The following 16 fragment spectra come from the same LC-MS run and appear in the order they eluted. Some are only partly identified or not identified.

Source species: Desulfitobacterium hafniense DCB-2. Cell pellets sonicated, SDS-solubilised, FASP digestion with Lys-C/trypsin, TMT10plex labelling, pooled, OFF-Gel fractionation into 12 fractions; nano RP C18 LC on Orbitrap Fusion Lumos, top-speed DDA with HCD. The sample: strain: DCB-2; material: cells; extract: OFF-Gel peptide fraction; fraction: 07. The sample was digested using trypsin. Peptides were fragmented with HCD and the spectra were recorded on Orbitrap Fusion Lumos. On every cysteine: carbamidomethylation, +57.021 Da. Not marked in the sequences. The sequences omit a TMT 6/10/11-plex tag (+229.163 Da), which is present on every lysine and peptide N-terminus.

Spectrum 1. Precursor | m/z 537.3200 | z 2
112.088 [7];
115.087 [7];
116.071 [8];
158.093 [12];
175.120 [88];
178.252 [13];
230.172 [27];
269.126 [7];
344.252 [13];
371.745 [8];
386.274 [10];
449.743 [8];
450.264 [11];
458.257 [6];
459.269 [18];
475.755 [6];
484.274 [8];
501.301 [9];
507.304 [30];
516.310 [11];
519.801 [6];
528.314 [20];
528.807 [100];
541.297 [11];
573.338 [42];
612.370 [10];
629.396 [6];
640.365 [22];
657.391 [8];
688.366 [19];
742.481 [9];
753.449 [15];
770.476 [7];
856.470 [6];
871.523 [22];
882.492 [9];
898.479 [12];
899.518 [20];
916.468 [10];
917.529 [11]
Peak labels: 175.120 -> y1 | 573.338 -> y5 | 688.366 -> y6 | 386.274 -> b1 | 501.301 -> b2 | 657.391 -> b4 | 770.476 -> b5 | 899.518 -> b6 | 450.264 -> b6^2 | 158.093 -> y1-17 | 484.274 -> b2-17 | 541.297 -> b3-17 | 640.365 -> b4-17 | 753.449 -> b5-17 | 882.492 -> b6-17 | 629.396 -> a4 | 742.481 -> a5 | 871.523 -> a6 | 528.314 -> precursor-18^2 | 528.807 -> precursor-17^2 | 112.088 -> immonium R-17 | 230.172 -> tag ion
Best hit: RDGVLER
Confidence: firm, 99%
Modifications: only the fixed ones
Molecular formula: C42[13C]4H81N14[15N]O14
Theoretical neutral mass: 1072.6192 Da
Precursor mass error: +5.8 ppm
Backbone bonds with an ion: 5 of 6
Protein: Large ribosomal subunit assembly factor BipA (bipA, B8FWE0)
Residues the ladder does not order: G3-V4

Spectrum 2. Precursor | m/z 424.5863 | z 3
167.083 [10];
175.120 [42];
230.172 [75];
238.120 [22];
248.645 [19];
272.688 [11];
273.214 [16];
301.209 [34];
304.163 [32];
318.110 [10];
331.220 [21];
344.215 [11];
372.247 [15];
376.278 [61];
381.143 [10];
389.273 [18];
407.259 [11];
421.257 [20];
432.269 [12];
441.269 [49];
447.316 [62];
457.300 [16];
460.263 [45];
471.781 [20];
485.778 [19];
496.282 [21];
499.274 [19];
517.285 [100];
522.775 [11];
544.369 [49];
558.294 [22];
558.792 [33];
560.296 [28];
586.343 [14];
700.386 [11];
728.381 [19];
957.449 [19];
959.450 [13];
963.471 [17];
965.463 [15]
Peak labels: 376.278 -> y1 | 447.316 -> y2 | 544.369 -> y3 | 272.688 -> y3^2 | 331.220 -> b1 | 460.263 -> b2 | 517.285 -> b3 | 728.381 -> b5 | 499.274 -> b3-18 | 432.269 -> a2 | 700.386 -> a5 | 230.172 -> tag ion
Best hit: TEGPNPAK
Confidence: firm, 99%
Modifications: only the fixed ones
Molecular formula: C50[13C]8H96N12[15N]2O17
Theoretical neutral mass: 1270.7287 Da
Precursor mass error: +6.6 ppm
Backbone bonds with an ion: 6 of 7
Protein: Peptidase U62 modulator of DNA gyrase (Dhaf_4088, B8FT81)
Residues the ladder does not order: P4-N5

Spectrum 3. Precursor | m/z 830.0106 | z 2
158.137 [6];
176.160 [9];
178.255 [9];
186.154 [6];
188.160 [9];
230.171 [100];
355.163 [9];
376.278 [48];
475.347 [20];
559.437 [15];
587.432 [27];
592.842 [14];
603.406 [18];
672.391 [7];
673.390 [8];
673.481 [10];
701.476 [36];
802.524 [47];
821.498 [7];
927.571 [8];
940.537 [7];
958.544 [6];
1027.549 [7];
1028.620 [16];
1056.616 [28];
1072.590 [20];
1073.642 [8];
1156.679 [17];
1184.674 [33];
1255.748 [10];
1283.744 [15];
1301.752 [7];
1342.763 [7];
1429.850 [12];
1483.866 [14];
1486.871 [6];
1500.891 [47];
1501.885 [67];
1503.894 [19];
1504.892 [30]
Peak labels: 376.278 -> y1 | 475.347 -> y2 | 603.406 -> y3 | 958.544 -> y6 | 1072.590 -> y7 | 587.432 -> b1 | 701.476 -> b2 | 927.571 -> b4 | 1056.616 -> b5 | 1184.674 -> b6 | 592.842 -> b6^2 | 1283.744 -> b7 | 940.537 -> y6-18 | 559.437 -> a1 | 673.481 -> a2 | 802.524 -> a3 | 1028.620 -> a5 | 1156.679 -> a6 | 1255.748 -> a7 | 821.498 -> precursor-17^2 | 355.163 -> int(PEQ) | 230.171 -> tag ion
Best hit: KNEPEQVK
Confidence: good, 90%
Alternatives: KNPEEQVK (speculative, 5%)
Modifications: only the fixed ones
Molecular formula: C65[13C]12H130N15[15N]3O21
Theoretical neutral mass: 1657.9972 Da
Precursor mass error: +5.7 ppm
Backbone bonds with an ion: 6 of 7
Protein: GMP synthase [glutamine-hydrolyzing] (guaA, B8FNW7)
Residues the ladder does not order: E3-P4

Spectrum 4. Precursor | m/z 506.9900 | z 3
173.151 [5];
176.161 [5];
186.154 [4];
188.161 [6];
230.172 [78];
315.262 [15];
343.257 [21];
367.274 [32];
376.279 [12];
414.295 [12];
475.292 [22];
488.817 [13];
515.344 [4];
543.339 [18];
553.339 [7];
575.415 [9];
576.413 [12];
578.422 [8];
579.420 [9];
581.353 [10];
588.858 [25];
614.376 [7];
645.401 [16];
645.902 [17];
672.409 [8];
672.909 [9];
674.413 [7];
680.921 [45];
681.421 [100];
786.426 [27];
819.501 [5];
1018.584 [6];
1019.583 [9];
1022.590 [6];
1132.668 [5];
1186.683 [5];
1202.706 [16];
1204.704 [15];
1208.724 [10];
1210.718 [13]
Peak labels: 376.279 -> y1 | 367.274 -> y2^2 | 488.817 -> y5^2 | 553.339 -> y6^2 | 588.858 -> y7^2 | 343.257 -> b1 | 414.295 -> b2 | 543.339 -> b3 | 614.376 -> b4 | 786.426 -> b6 | 315.262 -> a1 | 515.344 -> a3 | 230.172 -> tag ion
Best hit: LAEAGDKK
Confidence: firm, 99%
Modifications: only the fixed ones
Molecular formula: C59[13C]12H122N13[15N]3O19
Theoretical neutral mass: 1517.9386 Da
Precursor mass error: +6.3 ppm
Backbone bonds with an ion: 6 of 7
Protein: Chaperone protein HtpG (htpG, Q24VT7)
Residues the ladder does not order: G5-D6

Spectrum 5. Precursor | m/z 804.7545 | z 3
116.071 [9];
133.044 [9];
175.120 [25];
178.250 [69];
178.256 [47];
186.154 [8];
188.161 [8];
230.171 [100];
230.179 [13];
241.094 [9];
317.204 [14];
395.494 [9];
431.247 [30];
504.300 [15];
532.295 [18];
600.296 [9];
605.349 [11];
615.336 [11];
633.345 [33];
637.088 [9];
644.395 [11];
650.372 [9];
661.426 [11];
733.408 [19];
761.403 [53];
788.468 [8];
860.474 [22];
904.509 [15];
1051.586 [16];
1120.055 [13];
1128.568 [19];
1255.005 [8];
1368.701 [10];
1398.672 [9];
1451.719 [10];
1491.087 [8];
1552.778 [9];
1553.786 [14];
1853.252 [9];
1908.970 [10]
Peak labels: 175.120 -> y1 | 661.426 -> y3 | 904.509 -> y5 | 1051.586 -> y6 | 1552.778 -> y11 | 317.204 -> b1 | 431.247 -> b2 | 532.295 -> b3 | 633.345 -> b4 | 761.403 -> b5 | 860.474 -> b6 | 644.395 -> y3-17 | 615.336 -> b4-18 | 504.300 -> a3 | 605.349 -> a4 | 733.408 -> a5 | 133.044 -> immonium C(cam) | 230.171 -> tag ion | 1553.786 -> y11 13C
Best hit: SNTTQVANGCVFNEKER
Confidence: firm, 99%
Modifications: only the fixed ones
Molecular formula: C95[13C]8H168N28[15N]2O34S
Theoretical neutral mass: 2411.2269 Da
Precursor mass error: +6.1 ppm
Backbone bonds with an ion: 10 of 16
Protein: Global transcriptional regulator CodY (codY, B8FRG7)
Residues the ladder does not order: A7-V11, N13-E14, K15-E16

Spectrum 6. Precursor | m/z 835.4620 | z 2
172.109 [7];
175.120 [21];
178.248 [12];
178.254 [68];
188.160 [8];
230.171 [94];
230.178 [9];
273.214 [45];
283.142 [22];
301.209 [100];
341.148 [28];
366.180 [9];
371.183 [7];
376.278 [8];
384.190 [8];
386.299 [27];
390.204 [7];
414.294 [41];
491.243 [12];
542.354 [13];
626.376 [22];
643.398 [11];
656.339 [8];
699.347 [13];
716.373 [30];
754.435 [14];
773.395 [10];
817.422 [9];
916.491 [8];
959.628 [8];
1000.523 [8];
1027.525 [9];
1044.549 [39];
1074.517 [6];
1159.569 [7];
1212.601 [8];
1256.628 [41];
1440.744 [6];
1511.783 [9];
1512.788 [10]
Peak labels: 175.120 -> y1 | 716.373 -> y7 | 817.422 -> y8 | 916.491 -> y9 | 1044.549 -> y10 | 1159.569 -> y11 | 1256.628 -> y12 | 301.209 -> b1 | 414.294 -> b2 | 626.376 -> b4 | 754.435 -> b5 | 699.347 -> y7-17 | 1027.525 -> y10-17 | 273.214 -> a1 | 386.299 -> a2 | 283.142 -> int(PGQ) | 341.148 -> int(PDQ) | 384.190 -> int(TPGQ) | 230.171 -> tag ion
Best hit: ALPDQVTPGQTSAR
Confidence: firm, 99%
Modifications: only the fixed ones
Molecular formula: C68[13C]4H121N20[15N]O24
Theoretical neutral mass: 1668.8998 Da
Precursor mass error: +5.8 ppm
Backbone bonds with an ion: 8 of 13
Protein: Uncharacterized protein (Dhaf_2558, B8FV76)
Residues the ladder does not order: P8-A13

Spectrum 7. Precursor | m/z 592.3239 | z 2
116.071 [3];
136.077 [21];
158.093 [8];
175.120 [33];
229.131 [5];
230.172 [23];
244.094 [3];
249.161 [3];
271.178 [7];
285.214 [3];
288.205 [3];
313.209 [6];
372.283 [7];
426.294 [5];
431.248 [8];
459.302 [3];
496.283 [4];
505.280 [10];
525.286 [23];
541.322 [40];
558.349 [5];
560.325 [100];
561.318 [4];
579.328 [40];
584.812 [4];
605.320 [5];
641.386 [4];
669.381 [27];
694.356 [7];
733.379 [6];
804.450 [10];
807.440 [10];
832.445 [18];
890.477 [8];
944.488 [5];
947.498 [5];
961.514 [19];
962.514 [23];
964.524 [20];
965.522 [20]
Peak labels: 175.120 -> y1 | 288.205 -> y2 | 579.328 -> y4 | 694.356 -> y5 | 807.440 -> y6 | 605.320 -> b3 | 733.379 -> b4 | 158.093 -> y1-17 | 271.178 -> y2-17 | 561.318 -> y4-18 | 426.294 -> b2-64 | 541.322 -> b3-64 | 669.381 -> b4-64 | 832.445 -> b5-64 | 560.325 -> precursor-64^2 | 136.077 -> immonium Y | 230.172 -> tag ion
Best hit: M(+15.99)LDQYLR
Confidence: firm, 99%
Modifications: oxidation on M1
Molecular formula: C49[13C]4H87N12[15N]O15S
Theoretical neutral mass: 1182.6270 Da
Precursor mass error: +5.3 ppm
Backbone bonds with an ion: 6 of 6
Protein: Phage shock protein A, PspA (Dhaf_3317, B8G2I5)
Residues the ladder does not order: none

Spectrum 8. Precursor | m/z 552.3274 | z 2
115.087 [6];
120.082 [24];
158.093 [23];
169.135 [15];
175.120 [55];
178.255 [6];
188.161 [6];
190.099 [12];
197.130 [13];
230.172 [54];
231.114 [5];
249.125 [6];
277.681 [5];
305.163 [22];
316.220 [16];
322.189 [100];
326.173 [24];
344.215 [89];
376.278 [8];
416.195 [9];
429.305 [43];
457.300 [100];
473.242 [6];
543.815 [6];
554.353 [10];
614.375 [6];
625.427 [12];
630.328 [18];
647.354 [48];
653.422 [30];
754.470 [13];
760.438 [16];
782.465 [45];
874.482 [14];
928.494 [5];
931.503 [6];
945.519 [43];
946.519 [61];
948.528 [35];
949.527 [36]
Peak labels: 175.120 -> y1 | 322.189 -> y2 | 647.354 -> y5 | 760.438 -> y6 | 344.215 -> b1 | 457.300 -> b2 | 554.353 -> b3 | 653.422 -> b4 | 782.465 -> b5 | 158.093 -> y1-17 | 305.163 -> y2-17 | 630.328 -> y5-17 | 316.220 -> a1 | 429.305 -> a2 | 625.427 -> a4 | 754.470 -> a5 | 543.815 -> precursor-17^2 | 169.135 -> int(PV-28) | 197.130 -> int(PV) | 326.173 -> int(PVE) | 473.242 -> int(PVEF) | 120.082 -> immonium F | 230.172 -> tag ion
Best hit: NIPVEFR
Confidence: firm, 99%
Modifications: only the fixed ones
Molecular formula: C48[13C]4H83N12[15N]O13
Theoretical neutral mass: 1102.6338 Da
Precursor mass error: +5.9 ppm
Backbone bonds with an ion: 6 of 6
Protein: MgtC/SapB transporter (Dhaf_2643, B8FW57)
Residues the ladder does not order: none

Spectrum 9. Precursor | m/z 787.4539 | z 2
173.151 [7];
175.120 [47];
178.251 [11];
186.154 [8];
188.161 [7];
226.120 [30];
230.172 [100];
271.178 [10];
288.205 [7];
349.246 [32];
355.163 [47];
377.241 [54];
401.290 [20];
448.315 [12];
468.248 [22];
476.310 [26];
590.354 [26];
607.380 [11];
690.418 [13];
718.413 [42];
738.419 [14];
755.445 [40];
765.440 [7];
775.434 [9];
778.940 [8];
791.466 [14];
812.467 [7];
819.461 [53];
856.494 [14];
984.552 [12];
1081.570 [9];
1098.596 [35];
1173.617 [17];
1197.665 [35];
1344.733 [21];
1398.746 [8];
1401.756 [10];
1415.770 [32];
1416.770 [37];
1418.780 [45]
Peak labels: 175.120 -> y1 | 288.205 -> y2 | 401.290 -> y3 | 755.445 -> y6 | 856.494 -> y7 | 984.552 -> y8 | 1098.596 -> y9 | 1197.665 -> y10 | 377.241 -> b1 | 476.310 -> b2 | 590.354 -> b3 | 718.413 -> b4 | 819.461 -> b5 | 1173.617 -> b8 | 271.178 -> y2-17 | 738.419 -> y6-17 | 1081.570 -> y9-17 | 349.246 -> a1 | 448.315 -> a2 | 690.418 -> a4 | 791.466 -> a5 | 778.940 -> precursor-17^2 | 226.120 -> int(PQ) | 355.163 -> int(PQE) | 468.248 -> int(PQEI) | 230.172 -> tag ion
Best hit: FVNQTPQEIIR
Confidence: firm, 99%
Modifications: only the fixed ones
Molecular formula: C68[13C]4H117N18[15N]O20
Theoretical neutral mass: 1572.8827 Da
Precursor mass error: +6.7 ppm
Backbone bonds with an ion: 8 of 10
Protein: Uroporphyrinogen decarboxylase (URO-D) (Dhaf_0196, B8FZI1)
Residues the ladder does not order: P6-E8

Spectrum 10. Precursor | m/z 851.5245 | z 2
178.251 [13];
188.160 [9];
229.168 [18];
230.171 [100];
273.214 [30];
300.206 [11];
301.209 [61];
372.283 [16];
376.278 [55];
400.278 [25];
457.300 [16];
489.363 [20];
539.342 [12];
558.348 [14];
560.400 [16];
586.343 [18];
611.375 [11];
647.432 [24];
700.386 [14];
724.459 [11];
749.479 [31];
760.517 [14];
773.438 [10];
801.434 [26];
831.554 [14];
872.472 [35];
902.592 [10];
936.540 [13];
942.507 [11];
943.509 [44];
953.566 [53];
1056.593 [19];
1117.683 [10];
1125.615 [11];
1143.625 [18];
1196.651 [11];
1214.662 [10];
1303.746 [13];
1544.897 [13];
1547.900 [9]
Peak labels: 376.278 -> y1 | 539.342 -> y2 | 749.479 -> y4 | 953.566 -> b6 | 611.375 -> b3-17 | 724.459 -> b4-17 | 936.540 -> b6-17 | 230.171 -> tag ion
Best hit: REILPDPIYK
Confidence: good, 90%
Modifications: only the fixed ones
Molecular formula: C74[13C]8H134N16[15N]2O20
Theoretical neutral mass: 1701.0231 Da
Precursor mass error: +6.7 ppm
Backbone bonds with an ion: 3 of 9
Protein: Small ribosomal subunit protein uS7 (rpsG, B8G1W2)
Residues the ladder does not order: R1-D6, P7-I8
Probably mixed in: AVGEGGTAALSAIK [z=2] - 400.278 -> b2 | 457.300 -> b3 | 489.363 -> y2 | 560.400 -> y3 | 586.343 -> b4 | 647.432 -> y4 | 700.386 -> b6 | 760.517 -> y5 | 801.434 -> b7 | 831.554 -> y6 | 872.472 -> b8 | 902.592 -> y7 | 943.509 -> b9 | 1056.593 -> b10 | 1117.683 -> y10 | 1143.625 -> b11 | 1214.662 -> b12 | 1303.746 -> y12

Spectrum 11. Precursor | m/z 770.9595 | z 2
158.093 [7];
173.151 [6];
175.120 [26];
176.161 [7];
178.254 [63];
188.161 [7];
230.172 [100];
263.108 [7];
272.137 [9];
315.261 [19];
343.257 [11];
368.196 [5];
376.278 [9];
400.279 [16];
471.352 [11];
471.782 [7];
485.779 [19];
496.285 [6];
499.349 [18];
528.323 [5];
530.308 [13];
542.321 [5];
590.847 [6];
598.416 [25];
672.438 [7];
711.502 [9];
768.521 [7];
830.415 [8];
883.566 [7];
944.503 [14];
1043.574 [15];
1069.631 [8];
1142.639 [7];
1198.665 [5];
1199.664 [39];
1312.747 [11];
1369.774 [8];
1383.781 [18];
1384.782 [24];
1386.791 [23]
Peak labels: 175.120 -> y1 | 530.308 -> y5 | 830.415 -> y8 | 1198.665 -> y12 | 343.257 -> b1 | 400.279 -> b2 | 499.349 -> b3 | 598.416 -> b4 | 711.502 -> b5 | 768.521 -> b6 | 158.093 -> y1-17 | 272.137 -> y2-17 | 315.261 -> a1 | 471.352 -> a3 | 230.172 -> tag ion
Best hit: IGVVLGNEGALNR
Confidence: tentative, 50%
Alternatives: LGVVLGNEGALNR (tentative, 50%)

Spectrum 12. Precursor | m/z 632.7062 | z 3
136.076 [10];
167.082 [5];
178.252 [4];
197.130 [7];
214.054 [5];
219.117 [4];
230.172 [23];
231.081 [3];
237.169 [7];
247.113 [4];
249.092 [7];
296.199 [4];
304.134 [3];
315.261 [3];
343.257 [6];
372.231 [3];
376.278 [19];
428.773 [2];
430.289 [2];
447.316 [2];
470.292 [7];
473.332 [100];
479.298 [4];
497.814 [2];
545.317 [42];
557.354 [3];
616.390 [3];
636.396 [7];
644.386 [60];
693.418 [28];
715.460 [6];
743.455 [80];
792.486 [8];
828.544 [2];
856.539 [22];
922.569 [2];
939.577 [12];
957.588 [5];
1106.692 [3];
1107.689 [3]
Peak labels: 376.278 -> y1 | 473.332 -> y2 | 237.169 -> y2^2 | 636.396 -> y3 | 693.418 -> y4 | 792.486 -> y5 | 343.257 -> b1 | 430.289 -> b2 | 545.317 -> b3 | 644.386 -> b4 | 743.455 -> b5 | 856.539 -> b6 | 957.588 -> b7 | 939.577 -> b7-18 | 315.261 -> a1 | 616.390 -> a4 | 715.460 -> a5 | 828.544 -> a6 | 219.117 -> int(M(+15.99)V-28) | 231.081 -> int(TM(+15.99)-18) | 247.113 -> int(M(+15.99)V) | 249.092 -> int(TM(+15.99)) | 304.134 -> int(M(+15.99)VG) | 136.076 -> immonium Y | 230.172 -> tag ion
Best hit: LSDVVITM(+15.99)VGYPK
Confidence: firm, 99%
Modifications: oxidation on M8
Molecular formula: C81[13C]8H148N16[15N]2O24S
Theoretical neutral mass: 1895.0844 Da
Precursor mass error: +6.5 ppm
Backbone bonds with an ion: 12 of 12
Protein: 6-phosphogluconate dehydrogenase NAD-binding (Dhaf_1318, B8G256)
Residues the ladder does not order: none

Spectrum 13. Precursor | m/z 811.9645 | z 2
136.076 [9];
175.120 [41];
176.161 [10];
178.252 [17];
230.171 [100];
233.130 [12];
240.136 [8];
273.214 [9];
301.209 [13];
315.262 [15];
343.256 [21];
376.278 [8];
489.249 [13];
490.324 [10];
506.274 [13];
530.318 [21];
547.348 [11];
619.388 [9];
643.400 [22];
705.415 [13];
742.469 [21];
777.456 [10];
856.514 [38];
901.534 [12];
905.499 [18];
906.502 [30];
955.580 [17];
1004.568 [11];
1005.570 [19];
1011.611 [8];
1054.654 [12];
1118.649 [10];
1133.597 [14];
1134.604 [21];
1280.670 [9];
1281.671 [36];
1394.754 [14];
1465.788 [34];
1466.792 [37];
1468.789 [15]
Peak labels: 175.120 -> y1 | 506.274 -> y4 | 1133.597 -> y11 | 1280.670 -> y12 | 343.256 -> b1 | 490.324 -> b2 | 547.348 -> b3 | 705.415 -> b5 | 905.499 -> b7 | 1004.568 -> b8 | 489.249 -> y4-17 | 315.262 -> a1 | 136.076 -> immonium Y | 230.171 -> tag ion
Best hit: LFGASAEVLPYAR
Confidence: firm, 99%
Modifications: only the fixed ones
Molecular formula: C73[13C]4H120N17[15N]O20
Theoretical neutral mass: 1621.9031 Da
Precursor mass error: +7.0 ppm
Backbone bonds with an ion: 8 of 12
Protein: Multidrug export protein MepA (Dhaf_1652, B8FPH3)
Residues the ladder does not order: A4-S5, A6-E7, P10-A12

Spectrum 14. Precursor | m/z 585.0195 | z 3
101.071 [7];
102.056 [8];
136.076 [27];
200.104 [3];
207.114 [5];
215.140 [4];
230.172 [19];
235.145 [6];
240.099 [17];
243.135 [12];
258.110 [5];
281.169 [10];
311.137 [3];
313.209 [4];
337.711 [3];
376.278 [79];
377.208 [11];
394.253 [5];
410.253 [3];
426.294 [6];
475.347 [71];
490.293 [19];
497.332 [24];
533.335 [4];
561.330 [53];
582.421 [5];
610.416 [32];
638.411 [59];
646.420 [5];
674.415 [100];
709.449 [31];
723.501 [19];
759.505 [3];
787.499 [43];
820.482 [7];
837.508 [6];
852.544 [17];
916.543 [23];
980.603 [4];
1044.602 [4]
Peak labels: 376.278 -> y1 | 475.347 -> y2 | 638.411 -> y3 | 709.449 -> y4 | 837.508 -> y5 | 377.208 -> b1 | 490.293 -> b2 | 561.330 -> b3 | 674.415 -> b4 | 787.499 -> b5 | 916.543 -> b6 | 1044.602 -> b7 | 820.482 -> y5-17 | 426.294 -> b2-64 | 497.332 -> b3-64 | 610.416 -> b4-64 | 723.501 -> b5-64 | 852.544 -> b6-64 | 980.603 -> b7-64 | 533.335 -> a3 | 646.420 -> a4 | 759.505 -> a5 | 200.104 -> int(QA) | 215.140 -> int(LE-28) | 240.099 -> int(EQ-18) | 243.135 -> int(LE) | 258.110 -> int(EQ) | 101.071 -> immonium Q | 102.056 -> immonium E | 136.076 -> immonium Y | 230.172 -> tag ion
Best hit: M(+15.99)LALLEQAYVK
Confidence: firm, 99%
Modifications: oxidation on M1
Molecular formula: C75[13C]8H139N15[15N]2O21S
Theoretical neutral mass: 1752.0261 Da
Precursor mass error: +6.0 ppm
Backbone bonds with an ion: 10 of 10
Protein: RNA binding S1 domain protein (Dhaf_1388, B8G2C6)
Residues the ladder does not order: none

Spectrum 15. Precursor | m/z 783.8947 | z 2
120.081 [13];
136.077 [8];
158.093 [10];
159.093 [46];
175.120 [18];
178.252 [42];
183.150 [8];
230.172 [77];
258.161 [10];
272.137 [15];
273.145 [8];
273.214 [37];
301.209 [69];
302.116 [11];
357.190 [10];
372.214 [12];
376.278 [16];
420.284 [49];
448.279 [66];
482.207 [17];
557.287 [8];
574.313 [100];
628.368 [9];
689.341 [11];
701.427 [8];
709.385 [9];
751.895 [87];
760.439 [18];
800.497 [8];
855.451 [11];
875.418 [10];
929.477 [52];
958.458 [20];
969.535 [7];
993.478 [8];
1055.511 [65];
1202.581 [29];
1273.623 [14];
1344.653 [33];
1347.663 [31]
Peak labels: 175.120 -> y1 | 574.313 -> y5 | 689.341 -> y6 | 875.418 -> y7 | 301.209 -> b1 | 448.279 -> b2 | 993.478 -> b6 | 158.093 -> y1-17 | 272.137 -> y3-17 | 557.287 -> y5-17 | 958.458 -> y8-64 | 1055.511 -> y9-64 | 1202.581 -> y10-64 | 628.368 -> b4-64 | 929.477 -> b6-64 | 273.214 -> a1 | 420.284 -> a2 | 751.895 -> precursor-64^2 | 302.116 -> int(WD) | 120.081 -> immonium F | 159.093 -> immonium W | 230.172 -> tag ion
Best hit: AFPM(+15.99)WDWVGGR
Confidence: firm, 99%
Modifications: oxidation on M4
Molecular formula: C71[13C]4H104N17[15N]O17S
Theoretical neutral mass: 1565.7652 Da
Precursor mass error: +6.1 ppm
Backbone bonds with an ion: 6 of 10
Protein: Glucose-6-phosphate isomerase (pgi, B8G1G1)
Residues the ladder does not order: P3-M4, W7-G10

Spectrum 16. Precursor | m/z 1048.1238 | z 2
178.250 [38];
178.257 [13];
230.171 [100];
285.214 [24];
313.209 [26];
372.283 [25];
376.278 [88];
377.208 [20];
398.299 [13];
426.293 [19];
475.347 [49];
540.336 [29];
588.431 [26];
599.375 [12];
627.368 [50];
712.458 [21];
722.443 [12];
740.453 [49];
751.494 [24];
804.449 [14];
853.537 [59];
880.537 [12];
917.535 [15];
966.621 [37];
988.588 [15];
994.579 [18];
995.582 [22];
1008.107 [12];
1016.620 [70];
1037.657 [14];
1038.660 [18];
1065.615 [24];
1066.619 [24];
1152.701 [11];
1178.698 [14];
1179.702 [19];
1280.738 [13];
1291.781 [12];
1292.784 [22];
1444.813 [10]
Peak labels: 376.278 -> y1 | 475.347 -> y2 | 588.431 -> y3 | 751.494 -> y4 | 880.537 -> y5 | 994.579 -> y6 | 1065.615 -> y7 | 1178.698 -> y8 | 1291.781 -> y9 | 377.208 -> b1 | 804.449 -> b5 | 917.535 -> b6 | 426.293 -> b2-64 | 540.336 -> b3-64 | 627.368 -> b4-64 | 740.453 -> b5-64 | 853.537 -> b6-64 | 966.621 -> b7-64 | 1037.657 -> b8-64 | 1280.738 -> b10-64 | 230.171 -> tag ion | 995.582 -> y6 13C | 1038.660 -> b8-64 13C | 1066.619 -> y7 13C | 1179.702 -> y8 13C
Best hit: M(+15.99)INSILLANEYIVK
Confidence: firm, 99%
Modifications: oxidation on M1
Molecular formula: C90[13C]8H165N19[15N]2O26S
Theoretical neutral mass: 2094.2164 Da
Precursor mass error: +7.9 ppm
Backbone bonds with an ion: 10 of 13
Protein: Peptidase T (pepT, B8G1J0)
Residues the ladder does not order: I2-I5